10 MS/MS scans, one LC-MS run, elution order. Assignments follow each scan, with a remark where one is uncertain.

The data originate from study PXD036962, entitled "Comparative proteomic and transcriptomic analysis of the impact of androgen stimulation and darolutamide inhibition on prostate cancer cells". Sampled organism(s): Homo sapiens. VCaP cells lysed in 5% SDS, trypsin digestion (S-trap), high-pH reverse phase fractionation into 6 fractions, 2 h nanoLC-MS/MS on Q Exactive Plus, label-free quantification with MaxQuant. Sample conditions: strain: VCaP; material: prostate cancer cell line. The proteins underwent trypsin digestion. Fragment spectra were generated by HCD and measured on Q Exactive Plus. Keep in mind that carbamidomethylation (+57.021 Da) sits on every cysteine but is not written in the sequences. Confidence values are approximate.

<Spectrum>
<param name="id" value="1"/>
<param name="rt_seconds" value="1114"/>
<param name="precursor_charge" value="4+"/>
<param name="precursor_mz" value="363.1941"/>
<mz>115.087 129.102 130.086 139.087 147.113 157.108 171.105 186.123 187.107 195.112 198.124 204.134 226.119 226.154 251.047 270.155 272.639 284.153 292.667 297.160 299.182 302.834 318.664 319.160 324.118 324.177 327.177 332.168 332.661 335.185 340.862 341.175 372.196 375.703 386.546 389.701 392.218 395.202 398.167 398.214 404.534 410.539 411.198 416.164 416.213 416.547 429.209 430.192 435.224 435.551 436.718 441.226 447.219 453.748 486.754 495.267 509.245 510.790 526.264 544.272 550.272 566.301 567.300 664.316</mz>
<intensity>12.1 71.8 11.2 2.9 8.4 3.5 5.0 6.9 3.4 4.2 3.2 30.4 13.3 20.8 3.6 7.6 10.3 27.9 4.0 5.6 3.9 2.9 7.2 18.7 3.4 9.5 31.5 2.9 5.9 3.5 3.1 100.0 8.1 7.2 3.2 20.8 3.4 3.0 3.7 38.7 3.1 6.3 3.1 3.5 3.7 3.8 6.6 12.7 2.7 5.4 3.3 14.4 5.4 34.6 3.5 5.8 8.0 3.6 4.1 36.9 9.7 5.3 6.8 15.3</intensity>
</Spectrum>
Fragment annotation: 129.102: y1-H2O | 130.086: y1-NH3 | 147.113: y1 | 157.108: a1 | 171.105: b2++ | 186.123: y2-H2O | 187.107: y2-NH3 | 198.124: internal PQ-CO | 204.134: y2 | 226.119: internal PQ | 226.154: internal PK | 272.639: y5++ | 284.153: b4++ | 302.834: b7+++ | 319.160: y3 | 324.177: b2-NH3 | 332.168: b5-H2O++ | 332.661: b5-NH3++ | 335.185: b8+++ | 341.175: b5++ | 389.701: b6++ | 398.167: internal PQDG | 416.213: b10+++ | 416.547: b10+++ isotope | 429.209: y4-H2O | 430.192: y4-NH3 | 435.224: b11+++ | 447.219: y4 | 453.748: b7++ | 526.264: y5-H2O | 544.272: y5 | 550.272: b4-NH3 | 566.301: b9++ | 567.300: b4 | 664.316: b5-NH3
Peptide call: (+27.99)-RRPENPKPQDGK
Certainty: 0.85
From protein: Y-box-binding protein 1 (YBX1, P67809); Observed mass: 1448.747 Da

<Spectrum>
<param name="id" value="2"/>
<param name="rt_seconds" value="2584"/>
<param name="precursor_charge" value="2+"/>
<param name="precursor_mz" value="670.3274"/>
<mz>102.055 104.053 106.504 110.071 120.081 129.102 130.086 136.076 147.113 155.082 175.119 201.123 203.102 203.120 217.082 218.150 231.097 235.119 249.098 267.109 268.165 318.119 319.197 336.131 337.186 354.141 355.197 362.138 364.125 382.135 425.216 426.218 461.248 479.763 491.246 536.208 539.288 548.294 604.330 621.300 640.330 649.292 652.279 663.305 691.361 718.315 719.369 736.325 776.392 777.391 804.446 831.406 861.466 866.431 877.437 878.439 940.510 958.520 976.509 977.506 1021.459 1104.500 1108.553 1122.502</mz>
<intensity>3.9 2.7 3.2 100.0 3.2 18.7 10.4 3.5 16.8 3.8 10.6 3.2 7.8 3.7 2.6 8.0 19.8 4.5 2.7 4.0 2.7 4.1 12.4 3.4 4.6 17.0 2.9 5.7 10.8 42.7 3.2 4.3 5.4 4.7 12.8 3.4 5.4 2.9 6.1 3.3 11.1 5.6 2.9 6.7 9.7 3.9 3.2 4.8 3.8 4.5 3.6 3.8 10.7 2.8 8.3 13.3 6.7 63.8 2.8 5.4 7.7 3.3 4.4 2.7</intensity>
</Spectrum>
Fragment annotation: 102.055: immonium E | 110.071: immonium H | 129.102: y1-H2O | 130.086: y1-NH3 | 147.113: y1 | 155.082: internal PG | 201.123: y2-NH3 | 217.082: a2 | 218.150: y2 | 235.119: internal HP | 249.098: internal EH-H2O | 267.109: internal EH | 268.165: internal PGL | 319.197: y3 | 354.141: a3 | 355.197: internal PGLS | 364.125: b3-H2O | 382.135: b3 | 479.763: y10++ | 491.246: y5 | 536.208: b5 | 539.288: y11-H2O++ | 548.294: y11++ | 604.330: y6 | 621.300: a6 | 649.292: b6 | 691.361: y7 | 718.315: b7-H2O | 736.325: b7 | 804.446: y8 | 831.406: b8-H2O | 861.466: y9 | 940.510: y10-H2O | 958.520: y10 | 1021.459: b10 | 1104.500: b11-H2O | 1122.502: b11
Peptide call: (+27.99)-SEHPGLSIGDTAK
Certainty: 0.75
Alternative assignments: S(+27.99)EHPGLSIGDTAK, probability 0.05
From protein: High mobility group protein B2 (HMGB2, P26583); Observed mass: 1338.640 Da

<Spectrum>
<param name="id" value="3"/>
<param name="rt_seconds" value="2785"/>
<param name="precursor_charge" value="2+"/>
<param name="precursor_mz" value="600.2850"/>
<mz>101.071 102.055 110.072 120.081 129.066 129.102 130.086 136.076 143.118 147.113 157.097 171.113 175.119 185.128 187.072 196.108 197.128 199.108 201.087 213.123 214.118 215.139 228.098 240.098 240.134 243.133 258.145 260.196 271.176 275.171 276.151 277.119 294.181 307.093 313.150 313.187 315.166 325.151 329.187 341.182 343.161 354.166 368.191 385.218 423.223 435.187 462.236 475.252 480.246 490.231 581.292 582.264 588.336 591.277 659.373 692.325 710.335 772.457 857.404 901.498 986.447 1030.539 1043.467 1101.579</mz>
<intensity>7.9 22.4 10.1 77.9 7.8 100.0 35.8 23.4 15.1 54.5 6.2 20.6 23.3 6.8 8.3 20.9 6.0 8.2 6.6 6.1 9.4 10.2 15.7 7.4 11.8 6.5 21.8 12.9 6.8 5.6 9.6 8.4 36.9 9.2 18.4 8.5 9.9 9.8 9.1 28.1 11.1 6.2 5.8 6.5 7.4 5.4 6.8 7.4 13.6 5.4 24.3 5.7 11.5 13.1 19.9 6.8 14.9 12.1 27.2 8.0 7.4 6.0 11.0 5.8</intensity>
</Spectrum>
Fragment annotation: 102.055: immonium E | 120.081: immonium F | 129.102: a1 | 130.086: y1-NH3 | 147.113: y1 | 157.097: b1 | 187.072: internal GE | 196.108: b2-H2O | 214.118: b2 | 258.145: y2-H2O | 277.119: internal EF | 315.166: a3 | 325.151: b3-H2O | 343.161: b3 | 423.223: y3 | 435.187: internal FETG | 462.236: y4-H2O | 480.246: y4 | 490.231: b4 | 581.292: y5 | 591.277: prec-H2O++ | 692.325: y6-H2O | 710.335: y6 | 857.404: y7 | 986.447: y8 | 1043.467: y9
Peptide call: (+27.99)-KGEFETGFEK
Certainty: 0.90
Observed mass: 1198.555 Da

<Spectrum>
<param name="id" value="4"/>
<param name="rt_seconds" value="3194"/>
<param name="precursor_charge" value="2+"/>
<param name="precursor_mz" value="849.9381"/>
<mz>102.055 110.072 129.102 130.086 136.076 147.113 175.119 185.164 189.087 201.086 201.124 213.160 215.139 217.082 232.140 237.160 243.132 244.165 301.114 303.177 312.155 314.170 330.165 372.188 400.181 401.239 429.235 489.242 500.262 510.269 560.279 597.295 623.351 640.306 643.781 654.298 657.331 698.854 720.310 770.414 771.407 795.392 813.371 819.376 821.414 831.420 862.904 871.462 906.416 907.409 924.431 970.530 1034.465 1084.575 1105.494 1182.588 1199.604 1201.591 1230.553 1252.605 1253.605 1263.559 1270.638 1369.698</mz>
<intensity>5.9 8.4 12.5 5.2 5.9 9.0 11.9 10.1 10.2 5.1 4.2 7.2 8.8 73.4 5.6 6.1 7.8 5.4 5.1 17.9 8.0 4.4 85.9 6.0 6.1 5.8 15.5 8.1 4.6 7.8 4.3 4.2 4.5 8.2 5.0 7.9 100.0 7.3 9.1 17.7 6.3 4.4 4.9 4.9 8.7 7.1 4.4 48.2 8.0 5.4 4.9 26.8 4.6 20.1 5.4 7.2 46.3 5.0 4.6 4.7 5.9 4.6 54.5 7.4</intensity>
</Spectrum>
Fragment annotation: 102.055: immonium E | 175.119: y1 | 185.164: internal LV-CO | 189.087: a2 | 201.124: internal VT | 213.160: internal LV | 215.139: internal TL | 217.082: b2 | 243.132: internal EL | 301.114: internal AN(+0.98)N | 303.177: y2 | 312.155: b3-H2O | 330.165: b3 | 400.181: internal VAN(+0.98)N | 401.239: a4 | 429.235: b4 | 489.242: y4 | 560.279: y5 | 640.306: y6-NH3 | 657.331: y6 | 770.414: y7 | 871.462: y8 | 970.530: y9 | 1084.575: y10 | 1199.604: y11 | 1253.605: y12-NH3 | 1270.638: y12 | 1369.698: y13
Peptide call: SELVAN(+0.98)NVTLPAGEQR
Certainty: 0.98
From protein: Lamina-associated polypeptide 2, isoform alpha (TMPO, P42166); Observed mass: 1697.862 Da

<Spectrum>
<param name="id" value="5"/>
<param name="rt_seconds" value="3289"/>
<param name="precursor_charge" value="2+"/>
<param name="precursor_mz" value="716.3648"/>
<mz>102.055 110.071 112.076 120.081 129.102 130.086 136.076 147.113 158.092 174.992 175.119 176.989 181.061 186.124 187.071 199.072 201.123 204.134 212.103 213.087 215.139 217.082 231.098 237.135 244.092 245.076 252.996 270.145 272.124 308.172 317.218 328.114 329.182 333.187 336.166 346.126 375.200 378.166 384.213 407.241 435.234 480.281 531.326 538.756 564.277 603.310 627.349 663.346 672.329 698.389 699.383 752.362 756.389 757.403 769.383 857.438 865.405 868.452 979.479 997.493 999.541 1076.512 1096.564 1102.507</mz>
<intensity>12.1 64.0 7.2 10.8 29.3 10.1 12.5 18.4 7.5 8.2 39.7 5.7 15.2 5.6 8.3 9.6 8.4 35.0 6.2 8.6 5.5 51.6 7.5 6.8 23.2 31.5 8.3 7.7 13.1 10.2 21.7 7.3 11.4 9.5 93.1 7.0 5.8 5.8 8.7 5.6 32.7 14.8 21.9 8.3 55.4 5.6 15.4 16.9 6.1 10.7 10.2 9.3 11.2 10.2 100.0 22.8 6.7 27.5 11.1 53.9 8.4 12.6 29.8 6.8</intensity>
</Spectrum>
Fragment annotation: 102.055: immonium E | 110.071: immonium H | 158.092: y1-NH3 | 175.119: y1 | 237.135: internal HV | 272.124: internal AEA | 308.172: a3 | 336.166: b3 | 375.200: y3 | 407.241: a4 | 435.234: b4 | 564.277: b5 | 663.346: b6 | 672.329: y6 | 752.362: y7-NH3 | 769.383: y7 | 868.452: y8 | 979.479: y9-H2O | 997.493: y9 | 1096.564: y10
Peptide call: (+27.99)-GIHVEVPPAEAER
Certainty: 0.80
Observed mass: 1430.715 Da

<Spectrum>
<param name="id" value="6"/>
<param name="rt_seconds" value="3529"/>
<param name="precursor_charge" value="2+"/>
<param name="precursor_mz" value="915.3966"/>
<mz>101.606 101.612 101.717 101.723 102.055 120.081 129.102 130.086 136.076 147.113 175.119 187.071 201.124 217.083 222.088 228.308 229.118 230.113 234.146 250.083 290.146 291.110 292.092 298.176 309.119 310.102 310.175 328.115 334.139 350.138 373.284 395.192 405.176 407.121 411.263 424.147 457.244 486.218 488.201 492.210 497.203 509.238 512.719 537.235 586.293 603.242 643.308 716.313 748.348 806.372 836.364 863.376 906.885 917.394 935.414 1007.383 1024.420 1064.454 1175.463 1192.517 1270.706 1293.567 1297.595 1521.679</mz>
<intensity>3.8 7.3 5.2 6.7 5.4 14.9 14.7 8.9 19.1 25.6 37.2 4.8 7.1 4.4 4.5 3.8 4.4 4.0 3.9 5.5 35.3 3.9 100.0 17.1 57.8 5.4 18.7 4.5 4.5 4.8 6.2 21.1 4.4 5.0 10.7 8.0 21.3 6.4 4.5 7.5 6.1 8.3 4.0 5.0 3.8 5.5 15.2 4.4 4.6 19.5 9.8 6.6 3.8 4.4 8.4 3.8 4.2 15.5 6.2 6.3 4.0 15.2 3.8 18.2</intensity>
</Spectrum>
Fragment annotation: 102.055: immonium E | 120.081: immonium F | 129.102: y1-H2O | 130.086: y1-NH3 | 136.076: immonium Y | 147.113: y1 | 187.071: internal GE | 201.124: internal DI-CO | 229.118: internal DI | 230.113: internal TQ | 291.110: b3-H2O | 292.092: b3-NH3 | 309.119: b3 | 310.102: internal PD(-18.01)D | 310.175: y2 | 334.139: internal GEF | 350.138: internal EYG | 407.121: b4-NH3 | 424.147: b4 | 457.244: y3 | 488.201: internal TQEE | 497.203: internal YGEF | 509.238: a5 | 537.235: b5 | 586.293: y4 | 643.308: y5 | 806.372: y6 | 906.885: prec-NH3++ | 935.414: y7 | 1024.420: b9 | 1064.454: y8 | 1192.517: y9 | 1293.567: y10 | 1521.679: y12
Peptide call: NPD(-18.01)DITQEEYGEFYK
Certainty: 0.85
From protein: Heat shock protein HSP 90-beta (HSP90AB1, P08238); Observed mass: 1828.779 Da

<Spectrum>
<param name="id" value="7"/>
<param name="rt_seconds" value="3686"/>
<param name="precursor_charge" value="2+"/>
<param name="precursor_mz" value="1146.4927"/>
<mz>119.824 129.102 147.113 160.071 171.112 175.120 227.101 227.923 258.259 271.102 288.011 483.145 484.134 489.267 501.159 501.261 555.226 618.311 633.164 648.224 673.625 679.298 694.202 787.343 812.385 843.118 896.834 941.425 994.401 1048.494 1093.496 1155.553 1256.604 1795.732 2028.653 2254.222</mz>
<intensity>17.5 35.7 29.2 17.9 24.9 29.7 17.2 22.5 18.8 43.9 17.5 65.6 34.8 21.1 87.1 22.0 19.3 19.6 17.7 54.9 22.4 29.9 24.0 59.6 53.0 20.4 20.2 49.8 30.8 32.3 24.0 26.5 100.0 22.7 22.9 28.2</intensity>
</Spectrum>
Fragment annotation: 129.102: y1-H2O | 147.113: y1 | 271.102: b2 | 483.145: b4-H2O | 484.134: b4-NH3 | 489.267: y4 | 501.159: b4 | 618.311: y5 | 648.224: b5 | 812.385: y7 | 941.425: y8 | 1155.553: y10 | 1256.604: y11
Peptide call: (+27.99)-NQDDFECVTTLEGHENEVK
Certainty: 0.85
From protein: Probable cytosolic iron-sulfur protein assembly protein CIAO1 (CIAO1, O76071); Observed mass: 2290.971 Da

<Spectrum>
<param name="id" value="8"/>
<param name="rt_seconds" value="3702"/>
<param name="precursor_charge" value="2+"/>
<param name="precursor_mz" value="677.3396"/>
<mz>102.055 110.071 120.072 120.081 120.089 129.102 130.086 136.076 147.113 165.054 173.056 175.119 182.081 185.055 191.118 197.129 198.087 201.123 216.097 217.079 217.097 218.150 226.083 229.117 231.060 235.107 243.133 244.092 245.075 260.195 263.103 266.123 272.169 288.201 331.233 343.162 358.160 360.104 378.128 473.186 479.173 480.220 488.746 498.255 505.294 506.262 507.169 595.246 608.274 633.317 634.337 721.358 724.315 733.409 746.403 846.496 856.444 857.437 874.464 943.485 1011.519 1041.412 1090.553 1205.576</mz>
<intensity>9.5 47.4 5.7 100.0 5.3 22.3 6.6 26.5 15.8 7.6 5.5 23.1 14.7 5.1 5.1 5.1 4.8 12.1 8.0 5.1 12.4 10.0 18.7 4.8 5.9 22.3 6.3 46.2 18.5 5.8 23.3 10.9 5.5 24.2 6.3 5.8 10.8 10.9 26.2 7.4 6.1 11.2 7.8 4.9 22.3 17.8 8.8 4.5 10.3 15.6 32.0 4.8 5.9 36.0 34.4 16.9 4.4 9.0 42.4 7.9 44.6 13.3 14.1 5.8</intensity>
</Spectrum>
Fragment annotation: 102.055: immonium E | 110.071: immonium H | 173.056: b2 | 175.119: y1 | 216.097: a3 | 226.083: b3-H2O | 244.092: b3 | 288.201: y2 | 343.162: b4 | 480.220: b5 | 506.262: y8++ | 608.274: b6 | 633.317: y5 | 721.358: b7 | 746.403: y6 | 856.444: y7-H2O | 857.437: y7-NH3 | 874.464: y7 | 1011.519: y8
Peptide call: (+27.99)-GSAVHQLSEELR
Certainty: 0.80
Alternative assignments: GS(+27.99)AVHQLSEELR, probability 0.05
From protein: Epiplakin (EPPK1, P58107); Observed mass: 1352.665 Da

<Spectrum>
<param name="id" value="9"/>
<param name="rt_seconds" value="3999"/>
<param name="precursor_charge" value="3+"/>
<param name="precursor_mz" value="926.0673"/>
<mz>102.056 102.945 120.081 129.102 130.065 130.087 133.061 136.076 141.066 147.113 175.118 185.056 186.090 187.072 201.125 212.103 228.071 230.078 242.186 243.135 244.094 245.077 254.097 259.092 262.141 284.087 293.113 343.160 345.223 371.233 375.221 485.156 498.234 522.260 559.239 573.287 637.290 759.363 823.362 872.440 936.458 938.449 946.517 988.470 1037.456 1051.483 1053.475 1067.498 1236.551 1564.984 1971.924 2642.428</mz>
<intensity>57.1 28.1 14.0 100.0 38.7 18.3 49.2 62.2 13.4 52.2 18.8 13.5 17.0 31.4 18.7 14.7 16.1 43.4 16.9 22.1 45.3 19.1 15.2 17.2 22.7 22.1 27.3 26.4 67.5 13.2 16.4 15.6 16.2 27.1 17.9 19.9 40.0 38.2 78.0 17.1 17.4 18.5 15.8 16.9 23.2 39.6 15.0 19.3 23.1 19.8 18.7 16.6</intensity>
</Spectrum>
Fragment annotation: 102.056: immonium E | 129.102: y1-H2O | 130.087: y1-NH3 | 136.076: immonium Y | 147.113: y1 | 242.186: b2 | 244.094: internal GEG | 262.141: y2 | 371.233: b3 | 375.221: y3 | 522.260: y4 | 573.287: y5-CH4SO | 637.290: y5 | 823.362: y6 | 936.458: y7 | 1051.483: y8 | 1236.551: y10
Peptide call: LKEEEDEYETSGEGQDIWDM(+15.99)LDK isolated at M+1
Certainty: 0.99
From protein: Tyrosyl-DNA phosphodiesterase 1 (TDP1, Q9NUW8); Observed mass: 2775.180 Da (M+1 peak)

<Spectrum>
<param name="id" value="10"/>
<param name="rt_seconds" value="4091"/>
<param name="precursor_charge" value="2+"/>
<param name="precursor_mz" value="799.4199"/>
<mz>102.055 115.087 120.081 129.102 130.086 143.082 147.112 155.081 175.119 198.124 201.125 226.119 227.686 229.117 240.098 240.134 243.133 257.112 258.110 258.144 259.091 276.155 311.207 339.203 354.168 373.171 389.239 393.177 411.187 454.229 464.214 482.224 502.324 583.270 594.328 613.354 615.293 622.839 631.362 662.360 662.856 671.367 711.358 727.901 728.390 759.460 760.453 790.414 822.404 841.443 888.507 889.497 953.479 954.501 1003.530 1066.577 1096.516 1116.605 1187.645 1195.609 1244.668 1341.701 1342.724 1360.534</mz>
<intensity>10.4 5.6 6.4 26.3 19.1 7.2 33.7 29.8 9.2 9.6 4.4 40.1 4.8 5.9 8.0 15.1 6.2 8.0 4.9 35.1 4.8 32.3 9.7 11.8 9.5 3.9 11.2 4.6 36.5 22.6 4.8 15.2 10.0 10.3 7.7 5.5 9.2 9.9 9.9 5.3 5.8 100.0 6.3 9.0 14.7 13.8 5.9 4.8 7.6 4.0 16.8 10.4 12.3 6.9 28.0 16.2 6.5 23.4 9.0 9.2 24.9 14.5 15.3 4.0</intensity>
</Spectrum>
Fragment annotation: 102.055: immonium E | 129.102: y1-H2O | 130.086: y1-NH3 | 147.112: y1 | 155.081: internal PG | 226.119: internal PGA | 229.117: a2 | 243.133: internal EL | 257.112: b2 | 258.144: y2-H2O | 276.155: y2 | 339.203: internal LPGA | 354.168: b3 | 373.171: internal DEK | 389.239: y3 | 393.177: b4-H2O | 411.187: b4 | 454.229: a5 | 464.214: b5-H2O | 482.224: b5 | 502.324: y4 | 583.270: internal PGALDE | 594.328: y10++ | 613.354: y5-H2O | 622.839: y11++ | 631.362: y5 | 662.360: y12-H2O++ | 662.856: y12-NH3++ | 671.367: y12++ | 727.901: y13++ | 759.460: y6 | 790.414: prec-H2O++ | 888.507: y7 | 1003.530: y8 | 1096.516: b10 | 1116.605: y9 | 1187.645: y10 | 1244.668: y11
Peptide call: (+27.99)-DLPGALDEKELIEK
Certainty: 0.90
From protein: ADP-ribosylation factor-like protein 8A (ARL8A, Q96BM9); Observed mass: 1596.825 Da